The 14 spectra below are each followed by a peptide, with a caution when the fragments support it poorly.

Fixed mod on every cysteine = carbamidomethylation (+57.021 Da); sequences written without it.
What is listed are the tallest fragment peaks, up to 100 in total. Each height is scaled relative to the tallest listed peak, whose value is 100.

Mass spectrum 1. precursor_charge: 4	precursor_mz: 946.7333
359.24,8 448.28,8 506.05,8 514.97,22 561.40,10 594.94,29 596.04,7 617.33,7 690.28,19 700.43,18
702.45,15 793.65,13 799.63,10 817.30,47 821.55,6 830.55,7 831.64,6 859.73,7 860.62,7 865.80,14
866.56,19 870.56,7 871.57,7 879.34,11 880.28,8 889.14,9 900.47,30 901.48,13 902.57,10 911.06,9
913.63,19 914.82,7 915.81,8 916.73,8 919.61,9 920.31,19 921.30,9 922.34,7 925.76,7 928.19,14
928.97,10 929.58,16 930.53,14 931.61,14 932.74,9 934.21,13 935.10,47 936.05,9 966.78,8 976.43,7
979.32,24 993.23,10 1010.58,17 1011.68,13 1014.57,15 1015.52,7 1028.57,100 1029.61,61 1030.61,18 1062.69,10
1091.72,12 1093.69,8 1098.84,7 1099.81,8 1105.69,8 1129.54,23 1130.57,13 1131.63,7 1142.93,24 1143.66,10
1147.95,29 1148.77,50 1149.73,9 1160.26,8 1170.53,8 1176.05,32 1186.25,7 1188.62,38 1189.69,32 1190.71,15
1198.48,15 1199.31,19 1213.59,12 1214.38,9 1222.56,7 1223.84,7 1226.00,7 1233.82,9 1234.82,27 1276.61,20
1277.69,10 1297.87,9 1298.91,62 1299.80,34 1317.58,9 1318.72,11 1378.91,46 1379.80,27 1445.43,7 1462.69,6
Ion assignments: 359.24 = y3; 514.97 = y9 2+; 594.94 = y10 2+; 702.45 = y6; 799.63 = b23 3+; 830.55 = y7; 979.32 = b18 2+; 1010.58 = y9-H2O; 1011.68 = y9-H2O isotope; 1028.57 = y9; 1029.61 = y9 isotope; 1091.72 = b21 2+; 1147.95 = b22 2+; 1176.05 = b33 3+; 1188.62 = y10; 1189.69 = y10 isotope; 1198.48 = b23 2+; 1298.91 = b25 2+; 1317.58 = y11; 1378.91 = b26 2+
Sequence: [+42.0106]-GNVVNLSLGFSHPVDHQLPAGITAECPTQTEIVLK [less likely, 35%]

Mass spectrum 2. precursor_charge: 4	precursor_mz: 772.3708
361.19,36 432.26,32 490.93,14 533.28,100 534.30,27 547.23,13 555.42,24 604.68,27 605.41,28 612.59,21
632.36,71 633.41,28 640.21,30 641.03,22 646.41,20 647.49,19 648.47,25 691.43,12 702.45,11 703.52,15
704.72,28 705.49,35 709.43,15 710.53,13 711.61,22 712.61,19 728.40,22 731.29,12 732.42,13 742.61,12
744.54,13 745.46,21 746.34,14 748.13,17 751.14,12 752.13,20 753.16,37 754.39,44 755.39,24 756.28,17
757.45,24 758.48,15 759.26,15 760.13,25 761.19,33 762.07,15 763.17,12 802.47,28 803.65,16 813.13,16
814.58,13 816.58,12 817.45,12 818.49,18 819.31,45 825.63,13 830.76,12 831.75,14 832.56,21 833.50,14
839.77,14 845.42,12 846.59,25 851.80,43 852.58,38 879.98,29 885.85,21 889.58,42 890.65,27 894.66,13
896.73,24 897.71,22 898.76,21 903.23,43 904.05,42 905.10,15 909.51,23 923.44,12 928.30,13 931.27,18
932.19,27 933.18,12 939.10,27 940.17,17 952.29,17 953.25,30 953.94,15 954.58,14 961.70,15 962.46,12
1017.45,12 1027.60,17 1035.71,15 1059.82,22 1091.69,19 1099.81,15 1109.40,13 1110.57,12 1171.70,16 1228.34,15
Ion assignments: -
Sequence: no confident match

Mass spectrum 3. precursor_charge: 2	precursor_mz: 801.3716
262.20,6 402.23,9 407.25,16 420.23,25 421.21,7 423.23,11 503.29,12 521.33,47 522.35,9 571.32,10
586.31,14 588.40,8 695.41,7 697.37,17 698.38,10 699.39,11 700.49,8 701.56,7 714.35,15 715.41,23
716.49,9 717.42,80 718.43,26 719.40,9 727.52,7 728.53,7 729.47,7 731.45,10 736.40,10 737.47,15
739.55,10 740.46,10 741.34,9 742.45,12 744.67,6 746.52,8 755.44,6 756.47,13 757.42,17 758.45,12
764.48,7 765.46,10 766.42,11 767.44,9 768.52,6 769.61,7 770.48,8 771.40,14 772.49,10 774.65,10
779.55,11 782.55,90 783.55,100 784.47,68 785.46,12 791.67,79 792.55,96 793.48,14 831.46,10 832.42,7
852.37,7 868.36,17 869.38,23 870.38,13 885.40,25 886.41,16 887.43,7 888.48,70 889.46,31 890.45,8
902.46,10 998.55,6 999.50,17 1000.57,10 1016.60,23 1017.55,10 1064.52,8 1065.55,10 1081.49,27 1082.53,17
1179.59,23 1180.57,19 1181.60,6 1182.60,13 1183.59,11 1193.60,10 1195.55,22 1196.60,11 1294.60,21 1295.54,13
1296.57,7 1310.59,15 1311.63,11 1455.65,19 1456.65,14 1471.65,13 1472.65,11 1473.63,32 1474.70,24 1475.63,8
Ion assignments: -
Sequence: unassigned

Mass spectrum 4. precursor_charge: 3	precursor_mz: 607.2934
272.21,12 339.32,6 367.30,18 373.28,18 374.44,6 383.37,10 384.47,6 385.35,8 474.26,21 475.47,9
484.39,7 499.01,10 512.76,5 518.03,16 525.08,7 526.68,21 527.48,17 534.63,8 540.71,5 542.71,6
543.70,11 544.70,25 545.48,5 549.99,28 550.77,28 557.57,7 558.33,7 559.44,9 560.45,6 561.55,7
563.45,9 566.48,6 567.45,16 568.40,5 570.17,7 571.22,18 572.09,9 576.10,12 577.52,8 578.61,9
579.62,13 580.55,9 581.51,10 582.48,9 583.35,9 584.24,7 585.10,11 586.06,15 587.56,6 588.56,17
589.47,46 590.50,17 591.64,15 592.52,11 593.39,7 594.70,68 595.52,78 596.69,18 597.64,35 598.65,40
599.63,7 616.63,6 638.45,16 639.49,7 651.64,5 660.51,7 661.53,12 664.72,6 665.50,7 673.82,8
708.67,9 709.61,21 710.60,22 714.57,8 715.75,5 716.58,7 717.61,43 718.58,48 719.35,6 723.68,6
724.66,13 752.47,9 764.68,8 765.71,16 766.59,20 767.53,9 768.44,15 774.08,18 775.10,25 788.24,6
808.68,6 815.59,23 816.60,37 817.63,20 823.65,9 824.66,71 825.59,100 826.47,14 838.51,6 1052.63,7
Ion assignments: -
Sequence: none found

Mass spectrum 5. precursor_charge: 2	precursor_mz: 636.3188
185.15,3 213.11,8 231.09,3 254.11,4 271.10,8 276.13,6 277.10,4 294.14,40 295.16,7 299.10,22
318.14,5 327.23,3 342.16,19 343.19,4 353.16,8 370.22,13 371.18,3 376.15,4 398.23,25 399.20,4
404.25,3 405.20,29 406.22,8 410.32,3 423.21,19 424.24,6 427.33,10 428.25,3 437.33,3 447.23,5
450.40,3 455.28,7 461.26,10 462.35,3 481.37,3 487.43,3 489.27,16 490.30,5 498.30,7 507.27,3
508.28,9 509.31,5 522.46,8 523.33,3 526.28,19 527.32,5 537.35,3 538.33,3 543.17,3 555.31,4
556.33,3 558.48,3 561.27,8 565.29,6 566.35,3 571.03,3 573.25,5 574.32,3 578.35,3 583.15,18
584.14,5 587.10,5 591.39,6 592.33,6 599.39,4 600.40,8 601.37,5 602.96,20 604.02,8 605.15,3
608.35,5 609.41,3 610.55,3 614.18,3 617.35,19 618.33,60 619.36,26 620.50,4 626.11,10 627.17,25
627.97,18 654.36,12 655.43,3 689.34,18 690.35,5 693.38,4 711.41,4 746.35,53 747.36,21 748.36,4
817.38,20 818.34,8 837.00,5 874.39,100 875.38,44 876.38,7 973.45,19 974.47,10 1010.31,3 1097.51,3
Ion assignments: 271.10 = a4; 299.10 = b4; 318.14 = y2; 370.22 = a5; 398.23 = b5; 399.20 = b5 isotope; 427.33 = a6; 437.33 = b6-H2O; 447.23 = y3; 455.28 = b6; 498.30 = a7; 508.28 = b7-H2O; 526.28 = b7; 527.32 = b7 isotope; 555.31 = a8; 561.27 = y4; 565.29 = b8-H2O; 618.33 = y5; 619.36 = y5 isotope; 627.17 = precursor-H2O 2+; 654.36 = b9; 655.43 = b9 isotope; 689.34 = y6; 690.35 = y6 isotope; 693.38 = b10-H2O; 711.41 = b10; 746.35 = y7; 747.36 = y7 isotope; 817.38 = y8; 818.34 = y8 isotope; 874.39 = y9; 875.38 = y9 isotope; 973.45 = y10; 974.47 = y10 isotope
Sequence: VGAAVGAGAGNEE[+14.0157]R [more likely than not, 75%]; VGAAVGAGAGNE[+14.0157]ER [less likely, 15%]

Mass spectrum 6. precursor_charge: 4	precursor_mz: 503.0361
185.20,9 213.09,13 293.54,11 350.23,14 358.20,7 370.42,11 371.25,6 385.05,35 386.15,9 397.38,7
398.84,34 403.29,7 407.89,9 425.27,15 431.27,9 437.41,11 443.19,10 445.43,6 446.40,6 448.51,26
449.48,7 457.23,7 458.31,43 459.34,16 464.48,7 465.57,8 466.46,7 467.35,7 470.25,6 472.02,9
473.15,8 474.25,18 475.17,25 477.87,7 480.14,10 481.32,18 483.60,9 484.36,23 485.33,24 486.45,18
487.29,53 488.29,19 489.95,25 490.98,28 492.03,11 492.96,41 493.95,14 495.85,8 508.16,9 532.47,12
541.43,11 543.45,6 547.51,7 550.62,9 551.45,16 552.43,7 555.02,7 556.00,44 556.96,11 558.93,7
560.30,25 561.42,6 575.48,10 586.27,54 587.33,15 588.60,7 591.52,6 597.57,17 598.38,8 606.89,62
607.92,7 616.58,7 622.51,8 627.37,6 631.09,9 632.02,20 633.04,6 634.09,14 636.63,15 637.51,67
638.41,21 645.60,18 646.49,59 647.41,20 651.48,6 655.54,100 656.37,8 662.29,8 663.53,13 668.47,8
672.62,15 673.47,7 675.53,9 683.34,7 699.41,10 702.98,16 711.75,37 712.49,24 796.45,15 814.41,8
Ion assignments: 358.20 = y3; 398.84 = b8 2+; 470.25 = y4-NH3; 487.29 = y4; 488.29 = y4 isotope; 541.43 = b11 2+; 586.27 = y5; 587.33 = y5 isotope; 606.89 = y11 2+; 646.49 = b13-H2O 2+; 655.54 = b13 2+; 663.53 = y12 2+; 683.34 = b7; 699.41 = y6; 711.75 = b14 2+; 796.45 = b8 or y7-H2O; 814.41 = y7
Sequence: LKDGVGLLPTSLDIVENPK via the M+1 peak [almost certain, 99%]
Molecular formula: C90H154N22O29
Bonds covered: 8 of 18
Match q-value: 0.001

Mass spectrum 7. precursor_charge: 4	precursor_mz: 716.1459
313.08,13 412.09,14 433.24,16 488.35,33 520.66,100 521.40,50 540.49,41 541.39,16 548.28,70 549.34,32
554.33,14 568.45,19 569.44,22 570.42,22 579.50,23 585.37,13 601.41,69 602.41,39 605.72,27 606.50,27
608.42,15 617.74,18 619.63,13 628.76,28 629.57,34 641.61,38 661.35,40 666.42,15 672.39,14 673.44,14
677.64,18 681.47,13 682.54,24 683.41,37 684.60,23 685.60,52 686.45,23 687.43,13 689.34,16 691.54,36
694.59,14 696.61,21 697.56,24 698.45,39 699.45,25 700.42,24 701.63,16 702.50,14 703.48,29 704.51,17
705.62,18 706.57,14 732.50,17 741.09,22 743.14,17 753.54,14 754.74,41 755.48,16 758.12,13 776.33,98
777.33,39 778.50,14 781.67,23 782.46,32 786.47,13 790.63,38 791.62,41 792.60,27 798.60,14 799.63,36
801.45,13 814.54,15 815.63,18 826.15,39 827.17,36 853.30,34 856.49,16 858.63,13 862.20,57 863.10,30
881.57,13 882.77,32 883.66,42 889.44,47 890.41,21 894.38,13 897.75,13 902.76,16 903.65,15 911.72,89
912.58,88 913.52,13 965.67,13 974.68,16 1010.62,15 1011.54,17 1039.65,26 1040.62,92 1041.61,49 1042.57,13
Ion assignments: 313.08 = b3; 488.35 = y4; 554.33 = b5; 601.41 = y5; 641.61 = b13 2+; 682.54 = b6 or y6-H2O; 705.62 = b14 2+; 741.09 = b15 2+; 753.54 = b7; 815.63 = y7; 862.20 = b17 2+; 911.72 = b18 2+; 1040.62 = y9; 1041.61 = y9 isotope
Sequence: AQILQQAGTSVLAQANQVPQN[+0.9840]VLSLLR [about even, 40%]; AQILQQAGTSVLAQANQVPQ[+0.9840]NVLSLLR [about even, 40%]

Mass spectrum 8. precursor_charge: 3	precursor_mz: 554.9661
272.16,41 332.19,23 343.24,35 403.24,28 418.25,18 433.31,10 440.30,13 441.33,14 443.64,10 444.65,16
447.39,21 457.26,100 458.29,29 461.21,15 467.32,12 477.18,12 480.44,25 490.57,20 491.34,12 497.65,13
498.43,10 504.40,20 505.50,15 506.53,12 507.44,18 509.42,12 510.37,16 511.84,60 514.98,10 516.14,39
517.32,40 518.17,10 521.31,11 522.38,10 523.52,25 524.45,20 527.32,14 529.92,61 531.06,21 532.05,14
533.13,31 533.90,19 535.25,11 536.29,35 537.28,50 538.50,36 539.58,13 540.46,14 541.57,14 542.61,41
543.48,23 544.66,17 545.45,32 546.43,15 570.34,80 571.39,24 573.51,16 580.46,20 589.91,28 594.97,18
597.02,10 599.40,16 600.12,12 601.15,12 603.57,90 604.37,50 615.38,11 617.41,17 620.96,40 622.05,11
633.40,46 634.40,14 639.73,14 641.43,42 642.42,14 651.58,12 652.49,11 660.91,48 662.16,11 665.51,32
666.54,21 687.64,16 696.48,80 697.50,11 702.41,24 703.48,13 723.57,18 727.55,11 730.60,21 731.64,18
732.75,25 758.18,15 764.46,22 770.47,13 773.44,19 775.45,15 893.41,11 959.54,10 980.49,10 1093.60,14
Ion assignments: 272.16 = y2; 343.24 = y3; 447.39 = b8 2+; 457.26 = y4; 458.29 = y4 isotope; 511.84 = b9 2+; 516.14 = y9 2+; 517.32 = y14 3+; 570.34 = y5; 571.39 = y5 isotope; 615.38 = b6-H2O; 633.40 = b6; 634.40 = b6 isotope; 641.43 = y6; 642.42 = y6 isotope; 660.91 = b12 2+; 696.48 = b13 2+; 764.46 = b7; 770.47 = y7; 775.45 = y14 2+; 893.41 = b8; 1093.60 = b10
Sequence: LHILGVMEQ[+0.9840]AINAPR [almost certain, 98%]
Molecular formula: C73H123N21O21S
Precursor error: -9.5 ppm
Bonds covered: 9 of 14
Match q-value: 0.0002

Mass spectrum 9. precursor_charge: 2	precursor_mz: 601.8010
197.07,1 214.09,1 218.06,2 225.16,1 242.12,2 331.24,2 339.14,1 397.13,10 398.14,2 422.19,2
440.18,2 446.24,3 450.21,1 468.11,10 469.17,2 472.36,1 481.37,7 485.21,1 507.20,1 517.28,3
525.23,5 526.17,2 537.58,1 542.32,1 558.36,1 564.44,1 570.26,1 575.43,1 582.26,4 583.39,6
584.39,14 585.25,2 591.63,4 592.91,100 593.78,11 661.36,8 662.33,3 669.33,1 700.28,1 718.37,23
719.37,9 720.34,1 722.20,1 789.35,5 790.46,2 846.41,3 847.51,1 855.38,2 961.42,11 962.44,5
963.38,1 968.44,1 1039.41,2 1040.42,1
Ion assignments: 242.12 = b2; 331.24 = y3; 397.13 = b4-NH3; 398.14 = b4-NH3 isotope; 446.24 = y4; 468.11 = b5-NH3; 469.17 = b5-NH3 isotope; 481.37 = y11 2+; 517.28 = y5; 525.23 = b6-NH3; 526.17 = b6-NH3 isotope; 582.26 = b7-NH3; 592.91 = precursor-H2O 2+; 661.36 = y7; 662.33 = y7 isotope; 718.37 = y8; 719.37 = y8 isotope; 789.35 = y9; 790.46 = y9 isotope; 846.41 = y10; 847.51 = y10 isotope; 961.42 = y11; 962.44 = y11 isotope; 1039.41 = b12-NH3; 1040.42 = b12-NH3 isotope
Sequence: QLN[+0.9840]GAGGSADLAK [highly likely, 95%]
Molecular formula: C49H83N15O20
Precursor error: -5.3 ppm
Bonds covered: 8 of 12
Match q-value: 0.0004

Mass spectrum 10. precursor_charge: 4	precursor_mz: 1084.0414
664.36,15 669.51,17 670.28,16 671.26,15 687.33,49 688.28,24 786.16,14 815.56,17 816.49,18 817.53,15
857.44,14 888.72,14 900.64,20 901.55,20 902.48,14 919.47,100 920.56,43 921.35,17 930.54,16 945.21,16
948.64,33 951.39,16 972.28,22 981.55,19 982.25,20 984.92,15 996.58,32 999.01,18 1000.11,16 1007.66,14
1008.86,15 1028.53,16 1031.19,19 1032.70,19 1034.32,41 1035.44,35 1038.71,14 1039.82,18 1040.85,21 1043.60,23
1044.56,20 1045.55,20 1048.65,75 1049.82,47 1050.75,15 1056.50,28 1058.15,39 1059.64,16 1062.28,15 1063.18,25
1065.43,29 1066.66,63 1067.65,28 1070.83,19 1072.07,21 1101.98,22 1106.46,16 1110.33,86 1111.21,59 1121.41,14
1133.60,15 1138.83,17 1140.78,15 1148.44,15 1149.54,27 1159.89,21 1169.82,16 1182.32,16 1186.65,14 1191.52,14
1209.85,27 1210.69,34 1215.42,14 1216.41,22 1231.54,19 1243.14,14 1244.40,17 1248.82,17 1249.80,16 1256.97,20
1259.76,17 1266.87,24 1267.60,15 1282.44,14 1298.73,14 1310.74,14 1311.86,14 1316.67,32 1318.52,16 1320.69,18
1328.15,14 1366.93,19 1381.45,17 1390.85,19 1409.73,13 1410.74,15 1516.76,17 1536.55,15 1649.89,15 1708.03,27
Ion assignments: 687.33 = b7; 688.28 = b7 isotope; 919.47 = y9; 920.56 = y9 isotope; 996.58 = b10; 1034.32 = y10; 1048.65 = b19-H2O 2+; 1110.33 = y20 2+; 1148.44 = y11; 1159.89 = y21 2+; 1266.87 = y23 2+; 1381.45 = y25 2+; 1390.85 = y13; 1536.55 = b27 2+; 1649.89 = b29 2+
Sequence: TSGEVNVPVIWLFEQTLTVGAEWNRDELNDPSSTSLTVK via the M+1 peak [more likely than not, 75%]; TSGEVNVPVIWLFEQTLTVGAEWNRDELN[+0.9840]DPSSTSLTVK [less likely, 10%]; TSGEVNVPVIWLFEQ[+0.9840]TLTVGAEWNRDELNDPSSTSLTVK [less likely, 5%]; TSGEVNVPVIWLFEQTLTVGAEWN[+0.9840]RDELNDPSSTSLTVK [less likely, 5%]

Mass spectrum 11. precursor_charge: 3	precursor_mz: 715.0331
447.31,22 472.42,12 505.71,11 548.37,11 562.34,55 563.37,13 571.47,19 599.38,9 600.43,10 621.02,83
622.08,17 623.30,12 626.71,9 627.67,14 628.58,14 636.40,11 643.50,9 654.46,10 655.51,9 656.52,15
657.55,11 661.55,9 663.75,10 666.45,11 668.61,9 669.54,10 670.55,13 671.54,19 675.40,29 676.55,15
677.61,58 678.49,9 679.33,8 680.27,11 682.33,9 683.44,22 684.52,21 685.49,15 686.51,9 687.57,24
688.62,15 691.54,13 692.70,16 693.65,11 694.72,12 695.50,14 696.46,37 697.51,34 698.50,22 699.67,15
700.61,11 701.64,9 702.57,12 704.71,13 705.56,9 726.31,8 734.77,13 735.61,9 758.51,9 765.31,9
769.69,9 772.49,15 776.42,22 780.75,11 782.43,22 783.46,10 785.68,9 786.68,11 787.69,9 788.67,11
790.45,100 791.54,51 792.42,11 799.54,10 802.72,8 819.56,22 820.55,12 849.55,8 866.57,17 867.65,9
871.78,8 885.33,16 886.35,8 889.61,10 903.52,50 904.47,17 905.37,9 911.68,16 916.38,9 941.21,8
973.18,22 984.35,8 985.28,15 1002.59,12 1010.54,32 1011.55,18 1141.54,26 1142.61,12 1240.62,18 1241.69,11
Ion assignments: 447.31 = y3; 562.34 = y4; 563.37 = y4 isotope; 571.47 = b11 2+; 621.02 = b12 2+; 666.45 = b7-NH3; 675.40 = y5; 676.55 = y5 isotope; 677.61 = b13 2+; 683.44 = b7; 780.75 = y13 2+; 790.45 = y6; 866.57 = y15 2+; 903.52 = y7; 904.47 = y7 isotope; 973.18 = y17 2+; 985.28 = b18 2+; 1002.59 = y8; 1010.54 = b10; 1011.55 = b10 isotope
Sequence: VVNVGDVVEVMVLDIDEE[+14.0157]R [about even, 40%]; VVNVGDVVEVMVLDIDE[+14.0157]ER [about even, 40%]

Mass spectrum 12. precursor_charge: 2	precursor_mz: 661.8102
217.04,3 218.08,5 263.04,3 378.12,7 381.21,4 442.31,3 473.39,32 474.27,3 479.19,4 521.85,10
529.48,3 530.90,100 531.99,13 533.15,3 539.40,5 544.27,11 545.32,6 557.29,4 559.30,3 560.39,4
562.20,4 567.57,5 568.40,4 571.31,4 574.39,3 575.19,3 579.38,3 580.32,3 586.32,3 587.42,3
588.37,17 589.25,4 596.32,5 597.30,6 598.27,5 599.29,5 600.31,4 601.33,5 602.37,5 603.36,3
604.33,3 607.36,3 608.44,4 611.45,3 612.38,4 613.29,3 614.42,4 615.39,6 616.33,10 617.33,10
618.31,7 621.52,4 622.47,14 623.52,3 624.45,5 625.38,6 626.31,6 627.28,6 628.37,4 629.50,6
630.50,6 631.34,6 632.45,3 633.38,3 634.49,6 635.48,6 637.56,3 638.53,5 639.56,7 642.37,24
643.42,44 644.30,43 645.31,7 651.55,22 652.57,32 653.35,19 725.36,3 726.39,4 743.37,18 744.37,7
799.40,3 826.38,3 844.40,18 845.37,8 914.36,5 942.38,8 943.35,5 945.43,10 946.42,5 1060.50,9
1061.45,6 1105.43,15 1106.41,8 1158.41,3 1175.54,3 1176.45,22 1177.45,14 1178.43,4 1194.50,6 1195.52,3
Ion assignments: 218.08 = y2; 263.04 = b2; 378.12 = b3; 381.21 = y3; 473.39 = y8 2+; 479.19 = b4; 521.85 = y9-H2O 2+; 530.90 = y9 2+; 544.27 = y4; 562.20 = b5-H2O; 588.37 = y10 2+; 652.57 = precursor-H2O 2+; 726.39 = y6-NH3; 743.37 = y6; 744.37 = y6 isotope; 826.38 = y7-H2O; 844.40 = y7; 845.37 = y7 isotope; 942.38 = b8; 943.35 = b8 isotope; 945.43 = y8; 946.42 = y8 isotope; 1060.50 = y9; 1061.45 = y9 isotope; 1105.43 = b9; 1106.41 = b9 isotope; 1175.54 = y10; 1176.45 = b10; 1177.45 = b10 isotope
Sequence: FDDTTGK[+14.0157]YYAK [highly likely, 85%]
Molecular formula: C61H87N13O20
Precursor error: -10.0 ppm
Bonds covered: 9 of 10
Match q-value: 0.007

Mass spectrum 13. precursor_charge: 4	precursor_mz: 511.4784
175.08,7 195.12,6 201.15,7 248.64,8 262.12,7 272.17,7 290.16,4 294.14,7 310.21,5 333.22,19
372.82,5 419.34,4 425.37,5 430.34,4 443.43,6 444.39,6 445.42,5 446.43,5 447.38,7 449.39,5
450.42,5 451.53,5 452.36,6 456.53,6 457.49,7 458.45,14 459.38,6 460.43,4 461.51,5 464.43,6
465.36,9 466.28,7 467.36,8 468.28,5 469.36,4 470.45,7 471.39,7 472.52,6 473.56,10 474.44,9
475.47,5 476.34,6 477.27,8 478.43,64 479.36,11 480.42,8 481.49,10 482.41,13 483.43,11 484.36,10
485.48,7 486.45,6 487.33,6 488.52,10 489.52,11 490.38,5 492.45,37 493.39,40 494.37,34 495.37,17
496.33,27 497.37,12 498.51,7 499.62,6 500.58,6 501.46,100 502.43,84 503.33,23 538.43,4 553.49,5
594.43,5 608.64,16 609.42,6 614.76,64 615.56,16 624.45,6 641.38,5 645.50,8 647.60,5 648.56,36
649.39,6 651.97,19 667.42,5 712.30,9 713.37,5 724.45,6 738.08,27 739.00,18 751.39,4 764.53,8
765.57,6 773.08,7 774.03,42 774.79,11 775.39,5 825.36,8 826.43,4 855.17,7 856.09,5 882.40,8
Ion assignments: 175.08 = y1; 201.15 = b2; 248.64 = b5 2+ or y4 2+; 262.12 = y2; 272.17 = b3; 333.22 = y3; 496.33 = y4 or b5; 614.76 = y17 3+; 624.45 = y6; 648.56 = y18 3+; 774.03 = y14 2+ or b15 2+
Sequence: VTASHTTAM[+15.9949]HSYN[+0.9840]GAYASR via the M+1 peak [highly likely, 90%]
Molecular formula: C85H128N26O31S
Bonds covered: 7 of 18

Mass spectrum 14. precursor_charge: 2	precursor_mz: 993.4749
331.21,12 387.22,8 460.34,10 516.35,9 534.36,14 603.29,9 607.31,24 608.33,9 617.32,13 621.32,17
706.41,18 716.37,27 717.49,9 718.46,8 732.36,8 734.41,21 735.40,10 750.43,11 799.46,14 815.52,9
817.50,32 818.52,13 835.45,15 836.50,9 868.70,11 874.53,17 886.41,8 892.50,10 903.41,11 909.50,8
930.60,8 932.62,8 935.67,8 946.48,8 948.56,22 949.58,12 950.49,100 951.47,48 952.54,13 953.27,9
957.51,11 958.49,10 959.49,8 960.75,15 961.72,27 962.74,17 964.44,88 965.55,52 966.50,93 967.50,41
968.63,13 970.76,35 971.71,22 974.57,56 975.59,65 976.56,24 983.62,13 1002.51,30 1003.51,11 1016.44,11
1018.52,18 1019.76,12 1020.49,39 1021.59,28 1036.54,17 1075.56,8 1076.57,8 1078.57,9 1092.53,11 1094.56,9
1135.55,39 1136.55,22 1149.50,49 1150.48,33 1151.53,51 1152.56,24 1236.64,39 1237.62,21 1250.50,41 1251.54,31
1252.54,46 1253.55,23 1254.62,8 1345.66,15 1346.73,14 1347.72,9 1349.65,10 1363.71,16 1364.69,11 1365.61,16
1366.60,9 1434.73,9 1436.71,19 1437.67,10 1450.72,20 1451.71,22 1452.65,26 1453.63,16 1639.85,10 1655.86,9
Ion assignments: 331.21 = y3; 460.34 = y4; 534.36 = b5; 603.29 = b6-H2O; 607.31 = y5; 608.33 = y5 isotope; 621.32 = b6; 706.41 = y6 or a7; 716.37 = b7-H2O; 717.49 = b7-H2O isotope; 734.41 = b7; 735.40 = b7 isotope; 835.45 = b8; 836.50 = b8 isotope; 892.50 = b9; 966.50 = y8; 967.50 = y8 isotope; 1002.51 = b10-H2O; 1020.49 = b10; 1021.59 = b10 isotope; 1094.56 = y9; 1151.53 = y10; 1152.56 = y10 isotope; 1252.54 = y11; 1253.55 = y11 isotope; 1365.61 = y12; 1366.60 = y12 isotope; 1434.73 = y13-H2O; 1452.65 = y13; 1453.63 = y13 isotope; 1655.86 = b15
Sequence: FTGEVSLTGQP[+15.9949]FVM[+15.9949]EPSK [more likely than not, 65%]; FTGEVSLTGQPFVM[+15.9949]EP[+15.9949]SK [less likely, 5%]

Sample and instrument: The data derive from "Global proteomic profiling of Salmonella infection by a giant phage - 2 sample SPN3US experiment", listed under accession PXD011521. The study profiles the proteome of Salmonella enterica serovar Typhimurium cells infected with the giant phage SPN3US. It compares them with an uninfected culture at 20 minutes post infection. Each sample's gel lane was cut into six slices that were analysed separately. The protein sample was treated with trypsin for digestion. The spectra were recorded on LTQ Orbitrap Velos. Fragments were measured at unit resolution, so match them within 0.5 m/z.